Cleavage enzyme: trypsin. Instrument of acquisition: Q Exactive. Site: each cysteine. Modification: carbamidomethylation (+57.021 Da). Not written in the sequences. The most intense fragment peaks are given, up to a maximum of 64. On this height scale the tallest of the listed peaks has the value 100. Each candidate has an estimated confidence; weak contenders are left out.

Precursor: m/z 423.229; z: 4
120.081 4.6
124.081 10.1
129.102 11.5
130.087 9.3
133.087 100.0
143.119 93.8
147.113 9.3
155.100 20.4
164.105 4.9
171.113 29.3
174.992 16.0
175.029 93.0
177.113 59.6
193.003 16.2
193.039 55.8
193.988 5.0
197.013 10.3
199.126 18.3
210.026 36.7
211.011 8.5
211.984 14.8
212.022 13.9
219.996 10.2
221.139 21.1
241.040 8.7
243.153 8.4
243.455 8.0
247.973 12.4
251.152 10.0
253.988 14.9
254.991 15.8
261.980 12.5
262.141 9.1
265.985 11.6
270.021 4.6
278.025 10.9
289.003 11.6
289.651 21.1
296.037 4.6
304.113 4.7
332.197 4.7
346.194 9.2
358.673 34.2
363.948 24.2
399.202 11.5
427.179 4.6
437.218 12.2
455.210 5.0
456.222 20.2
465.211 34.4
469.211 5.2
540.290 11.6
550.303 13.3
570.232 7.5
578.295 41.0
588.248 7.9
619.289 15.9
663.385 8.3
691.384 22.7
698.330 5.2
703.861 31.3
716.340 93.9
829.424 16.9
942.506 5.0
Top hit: IGIPTEHLLPYGHDK, probability 0.99
Modified residues: none
Formula: C78H120N20O22
Monoisotopic mass: 1688.8886 Da
Bond coverage: 11 of 14
Observed mass: 1688.887 Da
Residues whose order the peaks leave open: I1-G2, P4-E6
Annotated peaks: 147.11 = y1, 262.14 = y2, 399.20 = y3, 456.22 = y4, 619.29 = y5, 716.34 = y6, 358.67 = y6++, 829.42 = y7, 942.51 = y8, 540.29 = y9++, 703.86 = y12++, 171.11 = b2, 129.10 = y1-H2O, 130.09 = y1-NH3, 698.33 = y6-H2O, 143.12 = a2, 455.21 = int PYGH, 465.21 = int PTEH, 570.23 = int PYGHD, 578.30 = int PTEHL, 691.38 = int PTEHLL